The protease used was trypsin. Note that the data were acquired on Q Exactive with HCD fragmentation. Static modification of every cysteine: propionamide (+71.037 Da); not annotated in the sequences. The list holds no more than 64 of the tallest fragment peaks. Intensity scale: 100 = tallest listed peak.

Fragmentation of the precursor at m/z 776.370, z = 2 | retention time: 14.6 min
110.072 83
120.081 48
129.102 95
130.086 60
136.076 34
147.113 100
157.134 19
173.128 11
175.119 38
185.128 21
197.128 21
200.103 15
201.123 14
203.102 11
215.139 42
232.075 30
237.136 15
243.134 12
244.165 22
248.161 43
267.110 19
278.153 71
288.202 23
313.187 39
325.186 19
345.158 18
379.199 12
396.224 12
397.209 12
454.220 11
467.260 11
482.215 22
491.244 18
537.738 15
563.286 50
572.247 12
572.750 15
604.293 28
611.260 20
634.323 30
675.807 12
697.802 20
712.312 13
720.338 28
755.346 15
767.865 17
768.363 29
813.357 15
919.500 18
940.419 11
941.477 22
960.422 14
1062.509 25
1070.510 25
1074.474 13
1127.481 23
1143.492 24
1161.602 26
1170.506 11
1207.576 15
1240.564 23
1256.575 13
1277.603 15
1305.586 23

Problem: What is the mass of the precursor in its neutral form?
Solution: The calculation (m/z − 1.00728) × 2 returns 1550.725 Da.

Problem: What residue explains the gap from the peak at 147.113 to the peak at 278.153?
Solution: Observed 131.040, residue mass 131.040, matched to methionine (M).

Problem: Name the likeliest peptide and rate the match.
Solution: CGIHETTFNSIMK
ID confidence: firm, 99%

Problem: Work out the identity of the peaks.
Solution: imm H 110.072, imm F 120.081, y1-H2O 129.102, y1-NH3 130.086, y1 147.113, internal SI-CO 173.128, internal SI 201.123, internal TT 203.102, b2 232.075, internal HE 267.110, y2 278.153, b3 345.158, a4 454.220, b4 482.215, b9++ 537.738, b10-H2O++ 572.247, b10-H2O++ isotope 572.750, y10++ 604.293, b5 611.260, b6 712.312, b7 813.357, y8 941.477, b8 960.422, y9 1070.510, b9 1074.474, b10-H2O 1143.492, y10 1207.576, b11-H2O 1256.575

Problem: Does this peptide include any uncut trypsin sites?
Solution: None were missed.

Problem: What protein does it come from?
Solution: Actin, cytoplasmic 2 (ACTG1, P63261), residues 272 to 284; number of other genes with the same peptide: 5.